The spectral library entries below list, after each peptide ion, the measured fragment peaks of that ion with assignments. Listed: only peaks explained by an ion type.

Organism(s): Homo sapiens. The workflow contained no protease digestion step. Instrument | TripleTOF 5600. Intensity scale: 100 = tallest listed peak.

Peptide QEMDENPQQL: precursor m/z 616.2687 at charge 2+
86.099   38 imm. L/I;
240.096   37 b2-H2O;
243.133   55 y2-NH3;
354.180   28 int PQQ;
372.122   28 b3-NH3;
389.153   35 b3;
468.251   31 y4-NH3;
485.277   100 y4;
486.175   48 b4-H2O;
504.173   23 b4;
633.220   20 b5;
729.258   59 b6-H2O;
747.256   48 b6;
826.302   20 b7-H2O;
844.324   50 b7;
954.369   25 b8-H2O;
955.346   19 b8-NH3;
1082.428   31 b9-H2O;
1100.433   35 b9
Confidence in the match: confident

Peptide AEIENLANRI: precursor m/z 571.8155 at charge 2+
86.098   100 imm. L/I;
173.091   57 a2;
201.084   74 b2;
357.178   25 int IEN;
402.244   37 y3;
473.286   71 y4;
562.801   23 prec-H2O++;
586.368   56 y5;
700.408   18 y6;
811.431   20 y7-H2O;
829.458   82 y7;
942.537   51 y8;
1011.515   21 b9
Confidence in the match: confident

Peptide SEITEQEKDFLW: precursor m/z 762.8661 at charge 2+
86.099   66 imm. L/I;
159.092   22 imm. W;
189.090   36 a2;
205.099   81 y1;
217.083   100 b2;
318.181   19 y2;
413.207   8 b4-H2O;
431.211   30 b4;
501.227   8 int QEKD;
708.366   16 y5;
817.345   15 b7;
837.411   10 y6;
1060.483   36 b9;
1195.555   16 y9;
1207.569   18 b10;
1320.623   40 b11
Confidence in the match: confident

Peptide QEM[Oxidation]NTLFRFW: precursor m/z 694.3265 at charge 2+
120.082   11 imm. F;
205.098   27 y1;
230.116   19 a2;
240.097   23 b2-H2O;
258.107   15 b2;
352.164   31 y2;
388.116   31 b3-NH3;
491.241   12 y3-NH3;
508.269   50 y3;
603.198   14 b5-NH3;
655.332   100 y4;
733.323   7 b6;
768.414   54 y5;
869.467   22 y6;
965.484   9 y7-H2O;
983.511   44 y7;
1018.475   18 b8-H2O;
1119.556   7 b9-CH4SO;
1130.532   15 y8;
1165.556   8 b9-H2O;
1183.552   12 b9;
1387.638   23 prec
Confidence in the match: confident